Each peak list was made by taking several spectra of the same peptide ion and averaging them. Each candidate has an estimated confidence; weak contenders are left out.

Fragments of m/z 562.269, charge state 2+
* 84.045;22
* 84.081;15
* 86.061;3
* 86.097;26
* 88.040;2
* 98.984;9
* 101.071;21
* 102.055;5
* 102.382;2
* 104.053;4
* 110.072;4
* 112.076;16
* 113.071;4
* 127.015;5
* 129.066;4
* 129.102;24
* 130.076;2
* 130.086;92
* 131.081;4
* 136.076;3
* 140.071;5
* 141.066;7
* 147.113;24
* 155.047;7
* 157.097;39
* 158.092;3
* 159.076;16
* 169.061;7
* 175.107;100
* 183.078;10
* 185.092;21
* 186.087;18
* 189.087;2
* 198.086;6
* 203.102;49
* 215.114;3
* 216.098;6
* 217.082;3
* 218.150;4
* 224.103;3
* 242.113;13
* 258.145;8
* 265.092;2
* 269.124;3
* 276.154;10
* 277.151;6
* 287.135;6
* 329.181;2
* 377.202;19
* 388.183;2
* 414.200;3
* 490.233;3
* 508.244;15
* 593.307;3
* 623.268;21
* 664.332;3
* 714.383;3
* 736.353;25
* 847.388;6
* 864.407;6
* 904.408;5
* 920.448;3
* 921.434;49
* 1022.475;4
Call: TTGQLN(deam)MTEK [99%]
Modifications: deamidation on N6
Stretches of unproven order: none
Ion assignments:
84.05 immonium E-H2O
84.08 immonium K-NH3
86.10 immonium L/I
101.07 immonium Q
102.06 immonium E
104.05 immonium M
129.10 y1-H2O
130.09 y1-NH3
131.08 int TG-CO
141.07 int TG-H2O
147.11 y1
158.09 int GQ-CO
159.08 int TG
175.11 a2
185.09 b2-H2O
186.09 int GQ
203.10 b2
242.11 b3-H2O
258.15 y2-H2O
269.12 int TGQ-H2O
276.15 y2
287.14 int TGQ
377.20 y3
388.18 b4
414.20 int GQLN(deam)
490.23 y4-H2O
508.24 y4
623.27 y5
736.35 y6
847.39 y7-NH3
864.41 y7
904.41 y8-NH3
921.43 y8
1022.48 y9

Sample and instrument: Taxonomy: Escherichia coli. Method used for fragmentation: HCD.